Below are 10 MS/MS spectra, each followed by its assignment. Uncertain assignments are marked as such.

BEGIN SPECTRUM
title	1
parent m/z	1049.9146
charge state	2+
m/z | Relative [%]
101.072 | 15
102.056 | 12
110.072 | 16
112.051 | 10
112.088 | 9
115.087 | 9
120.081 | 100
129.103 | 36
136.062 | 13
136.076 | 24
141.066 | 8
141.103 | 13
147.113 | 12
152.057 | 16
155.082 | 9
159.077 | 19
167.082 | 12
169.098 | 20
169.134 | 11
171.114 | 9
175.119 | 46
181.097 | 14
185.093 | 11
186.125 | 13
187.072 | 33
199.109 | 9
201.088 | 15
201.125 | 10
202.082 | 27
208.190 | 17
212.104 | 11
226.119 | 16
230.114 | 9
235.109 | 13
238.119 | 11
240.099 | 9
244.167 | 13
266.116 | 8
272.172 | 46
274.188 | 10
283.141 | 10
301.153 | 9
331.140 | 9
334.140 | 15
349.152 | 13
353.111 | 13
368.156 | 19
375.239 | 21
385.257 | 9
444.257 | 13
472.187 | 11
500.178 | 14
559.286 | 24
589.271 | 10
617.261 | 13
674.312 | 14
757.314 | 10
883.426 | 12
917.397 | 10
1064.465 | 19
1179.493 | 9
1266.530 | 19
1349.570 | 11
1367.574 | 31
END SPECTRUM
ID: GEFSNVTSDFNEDDS[Phospho]TRV [90%]; or GEFSNVTSDFNEDDST[Phospho]RV [10%]
The doubt is over which residue is modified.
Precursor neutral mass: 2097.815 Da
Stretches of unproven order: G1-E2, S4-S15, R17-V18
Peak identities (top candidate): 120.081 F immonium | 187.072 b2 | 1367.574 y12-H3PO4 | 559.286 y5-H3PO4 | 375.239 y3 | 1266.530 y11-H3PO4 | 159.077 a2 | 1064.465 y9-H3PO4 | 334.140 b3 | 674.312 y6-H3PO4 | 349.152 int(FSN) | 444.257 y4-H3PO4 | 617.261 b6-NH3 | 102.056 E immonium | 917.397 y8-H3PO4 | 274.188 y2 | 283.141 int(SNV-H2O) | 1179.493 y10-H3PO4 | 112.088 R-NH3 immonium | 331.140 int(FSN-H2O) | 301.153 int(SNV)

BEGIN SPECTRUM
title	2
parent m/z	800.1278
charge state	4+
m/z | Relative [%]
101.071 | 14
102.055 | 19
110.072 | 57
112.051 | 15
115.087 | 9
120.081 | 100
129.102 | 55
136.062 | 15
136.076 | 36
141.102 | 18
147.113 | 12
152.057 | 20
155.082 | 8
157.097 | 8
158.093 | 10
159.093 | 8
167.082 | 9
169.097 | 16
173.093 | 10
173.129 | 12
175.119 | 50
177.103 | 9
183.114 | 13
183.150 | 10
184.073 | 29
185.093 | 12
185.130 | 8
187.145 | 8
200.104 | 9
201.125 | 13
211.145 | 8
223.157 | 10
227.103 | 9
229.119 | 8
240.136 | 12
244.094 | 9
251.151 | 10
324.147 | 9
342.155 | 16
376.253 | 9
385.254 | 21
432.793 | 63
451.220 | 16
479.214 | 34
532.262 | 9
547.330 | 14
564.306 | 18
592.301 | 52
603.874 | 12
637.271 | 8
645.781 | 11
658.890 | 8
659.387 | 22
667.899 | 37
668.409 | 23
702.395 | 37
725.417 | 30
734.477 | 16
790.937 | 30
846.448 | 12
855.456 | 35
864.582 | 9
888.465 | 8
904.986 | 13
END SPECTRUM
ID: no confident match
Precursor neutral mass: 3196.482 Da

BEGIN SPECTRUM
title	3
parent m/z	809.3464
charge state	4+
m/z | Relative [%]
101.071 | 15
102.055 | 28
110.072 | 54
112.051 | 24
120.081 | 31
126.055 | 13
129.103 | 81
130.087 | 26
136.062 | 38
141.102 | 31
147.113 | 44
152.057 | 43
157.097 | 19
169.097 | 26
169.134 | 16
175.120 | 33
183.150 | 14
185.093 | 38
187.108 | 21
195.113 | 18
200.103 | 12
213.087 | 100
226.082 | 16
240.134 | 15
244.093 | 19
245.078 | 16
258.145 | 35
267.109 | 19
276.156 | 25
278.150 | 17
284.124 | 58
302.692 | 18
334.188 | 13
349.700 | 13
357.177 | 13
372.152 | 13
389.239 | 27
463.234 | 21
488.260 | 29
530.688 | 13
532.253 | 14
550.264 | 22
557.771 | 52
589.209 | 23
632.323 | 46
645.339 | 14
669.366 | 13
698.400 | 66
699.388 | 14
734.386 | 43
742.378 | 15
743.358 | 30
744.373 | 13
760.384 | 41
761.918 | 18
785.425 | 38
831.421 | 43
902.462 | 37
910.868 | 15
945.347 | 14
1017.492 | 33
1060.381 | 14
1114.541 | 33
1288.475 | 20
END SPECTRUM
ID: not identified
Precursor neutral mass: 3233.356 Da

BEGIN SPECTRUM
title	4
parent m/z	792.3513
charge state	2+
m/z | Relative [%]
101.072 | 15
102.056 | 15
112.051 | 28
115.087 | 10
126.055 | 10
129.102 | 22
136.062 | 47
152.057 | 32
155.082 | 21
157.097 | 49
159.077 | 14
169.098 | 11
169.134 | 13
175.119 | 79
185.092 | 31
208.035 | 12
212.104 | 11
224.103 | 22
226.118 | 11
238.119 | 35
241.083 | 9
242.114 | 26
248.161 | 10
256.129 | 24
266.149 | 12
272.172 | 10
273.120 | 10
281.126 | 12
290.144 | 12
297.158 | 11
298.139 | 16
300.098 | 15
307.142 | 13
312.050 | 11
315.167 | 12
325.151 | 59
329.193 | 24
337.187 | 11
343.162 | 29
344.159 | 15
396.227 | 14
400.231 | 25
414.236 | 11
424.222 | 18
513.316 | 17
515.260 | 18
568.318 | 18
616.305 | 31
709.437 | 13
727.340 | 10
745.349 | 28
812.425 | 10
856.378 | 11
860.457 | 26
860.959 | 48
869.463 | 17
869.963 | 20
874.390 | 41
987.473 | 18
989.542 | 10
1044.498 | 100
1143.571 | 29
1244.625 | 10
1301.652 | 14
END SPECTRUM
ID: SPGTVGLEETGS[Phospho]VDR [80%]; or SPGTVGLEET[Phospho]GSVDR [15%]
The doubt is over which residue is modified.
Precursor neutral mass: 1582.688 Da
Peak identities (top candidate): 1044.498 y10-H3PO4 | 175.119 y1 | 325.151 b4-H2O | 157.097 a2 | 874.390 y8-H3PO4 | 238.119 int(PGT-H2O) | 185.092 b2 | 616.305 y6-H3PO4 | 1143.571 y11-H3PO4 | 343.162 b4 | 745.349 y7-H3PO4 | 242.114 b3 | 256.129 int(PGT) | 224.103 b3-H2O | 155.082 int(PG) | 424.222 b5-H2O | 987.473 y9-H3PO4 | 515.260 y5-H3PO4 | 102.056 E immonium | 344.159 b4 M+1 | 159.077 int(GT) | 315.167 a4 | 290.144 y2 | 273.120 y2-NH3 | 1244.625 y12-H3PO4

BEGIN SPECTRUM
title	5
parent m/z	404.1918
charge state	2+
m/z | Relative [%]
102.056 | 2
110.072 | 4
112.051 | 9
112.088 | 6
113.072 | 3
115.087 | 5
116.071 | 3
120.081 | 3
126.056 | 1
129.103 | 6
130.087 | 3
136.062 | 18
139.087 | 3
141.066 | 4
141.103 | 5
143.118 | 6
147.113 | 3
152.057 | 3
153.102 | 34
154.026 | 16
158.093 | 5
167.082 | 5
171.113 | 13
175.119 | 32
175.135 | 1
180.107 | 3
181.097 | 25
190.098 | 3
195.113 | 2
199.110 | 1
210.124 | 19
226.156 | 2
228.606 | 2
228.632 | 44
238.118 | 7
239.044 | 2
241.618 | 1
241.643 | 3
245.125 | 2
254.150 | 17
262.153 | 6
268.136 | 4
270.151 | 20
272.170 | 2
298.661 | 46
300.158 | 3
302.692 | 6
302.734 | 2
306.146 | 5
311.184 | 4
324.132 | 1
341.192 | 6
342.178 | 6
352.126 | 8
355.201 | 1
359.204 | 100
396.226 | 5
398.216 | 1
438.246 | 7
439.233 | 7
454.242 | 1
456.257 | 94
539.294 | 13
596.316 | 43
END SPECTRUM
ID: LGT[Phospho]PPSR [99%]
Precursor neutral mass: 806.369 Da
Stretches of unproven order: L1-G2
Peak identities: 359.204 y3 | 456.257 y4 | 298.661 y6-H3PO4^2 | 228.632 y4^2 | 596.316 y6-H3PO4 | 153.102 b2-H2O | 175.119 y1 | 270.151 y5-H3PO4^2 | 254.150 b3-H3PO4 | 171.113 b2 | 539.294 y5-H3PO4 | 352.126 b3 | 439.233 y4-NH3 | 438.246 y4-H2O | 341.192 y3-H2O | 342.178 y3-NH3 | 143.118 a2 | 112.088 R-NH3 immonium | 262.153 y2 | 158.093 y1-NH3 | 245.125 y2-NH3 | 195.113 int(PP) | 239.044 int(GT[Phospho]) | 355.201 prec-H3PO4^2 | 324.132 a3

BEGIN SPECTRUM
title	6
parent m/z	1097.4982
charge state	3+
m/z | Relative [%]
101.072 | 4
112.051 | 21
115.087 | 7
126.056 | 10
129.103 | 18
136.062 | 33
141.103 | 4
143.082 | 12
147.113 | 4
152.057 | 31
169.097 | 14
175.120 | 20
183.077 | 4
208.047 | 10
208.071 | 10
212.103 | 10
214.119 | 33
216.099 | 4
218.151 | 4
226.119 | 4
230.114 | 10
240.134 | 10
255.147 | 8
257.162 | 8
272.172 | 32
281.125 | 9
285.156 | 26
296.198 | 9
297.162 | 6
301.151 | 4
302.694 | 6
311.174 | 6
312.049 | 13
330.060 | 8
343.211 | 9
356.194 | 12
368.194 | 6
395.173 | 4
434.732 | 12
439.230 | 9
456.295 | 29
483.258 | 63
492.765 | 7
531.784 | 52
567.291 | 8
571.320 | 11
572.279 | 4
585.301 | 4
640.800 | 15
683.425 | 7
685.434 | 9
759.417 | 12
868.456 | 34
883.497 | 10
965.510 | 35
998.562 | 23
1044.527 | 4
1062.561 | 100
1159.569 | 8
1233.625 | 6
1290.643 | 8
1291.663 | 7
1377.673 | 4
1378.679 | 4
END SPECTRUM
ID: not identified
Precursor neutral mass: 3289.473 Da

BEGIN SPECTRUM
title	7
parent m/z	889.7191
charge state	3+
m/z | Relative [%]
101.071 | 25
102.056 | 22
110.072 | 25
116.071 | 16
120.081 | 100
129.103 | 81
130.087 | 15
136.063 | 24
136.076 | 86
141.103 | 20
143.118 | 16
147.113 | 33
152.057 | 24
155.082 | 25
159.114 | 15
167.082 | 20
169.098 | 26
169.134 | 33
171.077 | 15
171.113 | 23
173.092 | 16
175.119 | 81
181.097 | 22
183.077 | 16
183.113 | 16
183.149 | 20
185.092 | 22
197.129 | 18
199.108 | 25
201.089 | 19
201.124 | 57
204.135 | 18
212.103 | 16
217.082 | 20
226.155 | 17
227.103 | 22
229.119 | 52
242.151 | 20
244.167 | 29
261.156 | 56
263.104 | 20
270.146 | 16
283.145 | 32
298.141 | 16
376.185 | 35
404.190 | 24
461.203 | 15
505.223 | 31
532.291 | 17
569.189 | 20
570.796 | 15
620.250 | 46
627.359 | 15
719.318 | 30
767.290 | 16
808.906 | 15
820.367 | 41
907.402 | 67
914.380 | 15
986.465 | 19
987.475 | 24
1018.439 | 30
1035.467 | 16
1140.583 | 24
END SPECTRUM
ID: no peptide assigned
Precursor neutral mass: 2666.135 Da

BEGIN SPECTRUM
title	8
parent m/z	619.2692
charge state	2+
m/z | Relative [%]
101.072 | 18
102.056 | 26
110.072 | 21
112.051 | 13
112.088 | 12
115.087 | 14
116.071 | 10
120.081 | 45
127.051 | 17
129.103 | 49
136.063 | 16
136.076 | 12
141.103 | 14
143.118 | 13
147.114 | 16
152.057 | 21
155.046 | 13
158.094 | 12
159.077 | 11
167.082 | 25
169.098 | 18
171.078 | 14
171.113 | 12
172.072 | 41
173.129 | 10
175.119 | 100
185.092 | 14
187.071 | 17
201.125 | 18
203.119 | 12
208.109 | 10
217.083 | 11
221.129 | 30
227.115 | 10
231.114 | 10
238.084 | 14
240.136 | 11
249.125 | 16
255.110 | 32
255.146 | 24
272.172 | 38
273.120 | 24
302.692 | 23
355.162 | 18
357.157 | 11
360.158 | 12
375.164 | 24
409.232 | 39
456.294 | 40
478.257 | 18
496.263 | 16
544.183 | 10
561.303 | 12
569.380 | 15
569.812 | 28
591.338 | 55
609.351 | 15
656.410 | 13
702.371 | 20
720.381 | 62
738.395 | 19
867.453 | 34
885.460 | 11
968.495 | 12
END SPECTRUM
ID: GNTFEIS[Phospho]PHR [75%]; or GNT[Phospho]FEISPHR [25%]
The doubt is over which residue is modified.
Precursor neutral mass: 1236.524 Da
Peak identities (top candidate): 175.119 y1 | 720.381 y6-H3PO4 | 591.338 y5-H3PO4 | 120.081 F immonium | 172.072 b2 | 409.232 y3 | 867.453 y7-H3PO4 | 255.110 b3-H2O | 102.056 E immonium | 273.120 b3 | 110.072 H immonium | 478.257 y4-H3PO4 | 155.046 b2-NH3 | 968.495 y8-H3PO4 | 112.088 R-NH3 immonium | 158.094 y1-NH3

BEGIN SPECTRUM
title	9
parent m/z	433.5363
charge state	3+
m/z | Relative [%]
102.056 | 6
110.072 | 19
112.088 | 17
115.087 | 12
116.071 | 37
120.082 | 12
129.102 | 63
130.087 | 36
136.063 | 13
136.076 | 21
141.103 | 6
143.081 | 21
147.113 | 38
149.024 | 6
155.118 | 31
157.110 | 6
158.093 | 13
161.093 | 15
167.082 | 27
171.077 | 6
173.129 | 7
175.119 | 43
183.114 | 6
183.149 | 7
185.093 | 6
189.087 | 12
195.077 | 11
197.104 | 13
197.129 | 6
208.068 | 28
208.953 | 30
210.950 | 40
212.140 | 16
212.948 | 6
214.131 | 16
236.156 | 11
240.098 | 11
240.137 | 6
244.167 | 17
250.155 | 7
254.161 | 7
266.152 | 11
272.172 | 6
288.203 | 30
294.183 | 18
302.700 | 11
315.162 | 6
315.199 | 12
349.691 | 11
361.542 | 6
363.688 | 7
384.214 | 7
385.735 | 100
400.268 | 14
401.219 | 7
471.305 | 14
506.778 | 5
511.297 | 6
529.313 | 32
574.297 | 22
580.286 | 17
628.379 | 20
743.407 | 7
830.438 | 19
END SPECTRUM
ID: STS[Phospho]ISDVERPK [85%]; or S[Phospho]TSISDVERPK [5%]
The doubt is over which residue is modified.
Precursor neutral mass: 1297.587 Da
Stretches of unproven order: S1-T2, S3-I4
Peak identities (top candidate): 129.102 y1-H2O | 147.113 y1 | 130.087 y1-NH3 | 529.313 y4 | 628.379 y5 | 830.438 y7 | 244.167 y2 | 112.088 R-NH3 immonium | 161.093 a2 | 400.268 y3 | 189.087 b2 | 743.407 y6 | 171.077 b2-H2O | 511.297 y4-H2O | 102.056 E immonium | 506.778 y9-H3PO4^2

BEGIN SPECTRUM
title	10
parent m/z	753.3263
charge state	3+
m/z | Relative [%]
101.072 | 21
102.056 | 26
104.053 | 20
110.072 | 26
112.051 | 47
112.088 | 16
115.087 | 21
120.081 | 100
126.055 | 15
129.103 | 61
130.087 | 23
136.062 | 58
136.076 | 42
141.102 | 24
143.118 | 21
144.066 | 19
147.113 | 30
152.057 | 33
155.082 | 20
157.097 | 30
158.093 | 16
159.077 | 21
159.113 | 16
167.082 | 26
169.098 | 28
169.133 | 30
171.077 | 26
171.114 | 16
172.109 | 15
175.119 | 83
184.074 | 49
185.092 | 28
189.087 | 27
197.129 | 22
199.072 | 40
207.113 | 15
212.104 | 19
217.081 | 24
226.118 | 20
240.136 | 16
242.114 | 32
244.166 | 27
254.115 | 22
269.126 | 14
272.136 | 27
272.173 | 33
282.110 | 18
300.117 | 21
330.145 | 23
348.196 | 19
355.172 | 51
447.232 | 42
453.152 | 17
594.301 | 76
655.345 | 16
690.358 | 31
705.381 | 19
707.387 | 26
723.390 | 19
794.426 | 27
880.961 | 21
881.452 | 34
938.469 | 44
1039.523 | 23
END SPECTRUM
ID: no reliable match
Precursor neutral mass: 2256.957 Da

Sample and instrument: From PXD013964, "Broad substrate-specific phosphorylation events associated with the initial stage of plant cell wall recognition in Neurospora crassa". The analysed material came from Neurospora crassa. Acquisition instrument: Q Exactive.